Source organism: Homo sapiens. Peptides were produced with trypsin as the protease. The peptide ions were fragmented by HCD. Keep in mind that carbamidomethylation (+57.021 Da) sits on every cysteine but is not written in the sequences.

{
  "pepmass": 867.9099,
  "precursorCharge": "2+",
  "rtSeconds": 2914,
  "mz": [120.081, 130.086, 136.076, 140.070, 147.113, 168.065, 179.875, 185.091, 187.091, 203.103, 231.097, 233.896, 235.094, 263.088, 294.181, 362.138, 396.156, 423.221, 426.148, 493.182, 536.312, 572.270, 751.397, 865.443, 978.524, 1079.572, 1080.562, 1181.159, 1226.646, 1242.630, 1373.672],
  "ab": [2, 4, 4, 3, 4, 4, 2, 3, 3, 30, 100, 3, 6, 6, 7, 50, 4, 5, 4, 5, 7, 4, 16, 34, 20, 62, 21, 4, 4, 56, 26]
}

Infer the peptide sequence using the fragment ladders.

The precursor sits at m/z 867.9099 with charge 2+, so the neutral mass is 1733.805 Da.

y series (read from the C-terminus; start 19.018, water plus a proton):
y1 147.113: +128.095 = K
y2 294.181: +147.068 = F
y3 423.221: +129.040 = E
y4 536.312: +113.091 = L/I
y6 751.397: +215.085 = a gap, perhaps N + T, or Q + S
y7 865.443: +114.046 = N
y8 978.524: +113.081 = L/I
y9 1079.572: +101.048 = T
y10 1242.630: +163.058 = Y
y11 1373.672: +131.042 = M
MH+ exceeds the last y ion by 361.14, corresponding to an unread stretch

b ions, from the N-terminus, starting at a proton (1.007):
b2 231.097: +230.090 = a gap, perhaps E + T, or M + V
b3 362.138: +131.041 = M
b4 493.182: +131.044 = M

From these steps alone: [gap 230.090]MMYTLN[gap 215.085]LEFK. L stands for leucine or isoleucine, which have the same mass.

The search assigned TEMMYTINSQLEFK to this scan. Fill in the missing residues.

230.090: TE, 230.090 by calculation
215.085: SQ, 215.091 by calculation
Whole peptide: calculated 1733.800 Da, measured 1733.805.

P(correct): 99%
Marked peaks: 231.10 b2; 1079.57 y9; 1242.63 y10; 362.14 b3; 865.44 y7; 203.10 a2; 1373.67 y11; 978.52 y8; 751.40 y6; 294.18 y2; 536.31 y4; 235.09 int. MM-CO; 263.09 int. MM; 493.18 b4; 423.22 y3; 136.08 Y immonium; 147.11 y1; 396.16 int. MYT; 130.09 y1-NH3; 426.15 int. MMY; 120.08 F immonium